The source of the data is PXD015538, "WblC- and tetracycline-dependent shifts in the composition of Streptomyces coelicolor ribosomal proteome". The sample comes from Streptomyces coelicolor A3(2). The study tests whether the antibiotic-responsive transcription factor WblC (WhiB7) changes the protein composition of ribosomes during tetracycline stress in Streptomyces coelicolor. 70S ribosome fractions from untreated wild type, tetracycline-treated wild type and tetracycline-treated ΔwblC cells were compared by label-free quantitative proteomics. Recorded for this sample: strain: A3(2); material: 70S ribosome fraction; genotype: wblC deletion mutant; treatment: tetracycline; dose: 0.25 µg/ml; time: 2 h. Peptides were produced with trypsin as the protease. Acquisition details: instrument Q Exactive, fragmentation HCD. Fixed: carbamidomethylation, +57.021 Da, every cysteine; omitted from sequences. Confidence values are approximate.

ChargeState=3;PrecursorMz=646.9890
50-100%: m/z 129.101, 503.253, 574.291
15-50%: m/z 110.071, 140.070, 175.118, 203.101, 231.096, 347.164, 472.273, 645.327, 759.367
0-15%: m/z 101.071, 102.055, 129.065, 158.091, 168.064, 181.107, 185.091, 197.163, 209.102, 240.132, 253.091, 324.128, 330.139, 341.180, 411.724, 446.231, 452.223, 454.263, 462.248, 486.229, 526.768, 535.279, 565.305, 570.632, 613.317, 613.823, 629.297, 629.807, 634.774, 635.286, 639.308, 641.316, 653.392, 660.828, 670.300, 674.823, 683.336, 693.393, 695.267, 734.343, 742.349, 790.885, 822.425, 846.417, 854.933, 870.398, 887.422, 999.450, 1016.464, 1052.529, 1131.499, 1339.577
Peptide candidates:
1. TEKLKAHDEQNAAGVGDR - 0.99
Modified residues: none
Elemental formula: C79H131N27O30
Monoisotopic mass: 1937.9555 Da
Source protein: Small ribosomal subunit protein uS17 (rpsQ, Q9L0D1)
Organism: Streptomyces coelicolor
Matched peaks: {"y6": 574.291, "y5": 503.253, "y1": 175.118, "a2": 203.101, "y7": 645.327, "y8": 759.367, "Imm-H": 110.071, "y3": 347.164, "b2": 231.096, "b4": 472.273, "y11": 1131.499, "y15^2": 790.885, "y1-17": 158.091, "y14^2": 734.343, "y10": 1016.464, "internal-AH": 209.102, "y9": 887.422, "y16^2": 854.933, "y12^2": 634.774, "precursor-17^3": 641.316, "y3-17": 330.139, "y4": 446.231, "internal-HD": 253.091, "b12^2": 683.336, "b4-18": 454.263, "b8^2": 462.248, "Imm-Q": 101.071, "y8-17": 742.349, "y13^2": 670.300, "internal-AHD": 324.128, "y10-17": 999.450, "b9": 1052.529, "b3-18": 341.180, "b11-17^2": 639.308, "b12-17^2": 674.823, "y13": 1339.577, "internal-AH-28": 181.107, "b6-18": 653.392, "y9-17": 870.398, "Imm-E": 102.055, "b9^2": 526.768, "y16-17^2": 846.417, "y5-17": 486.229, "internal-KAHD": 452.223, "internal-AG": 129.065}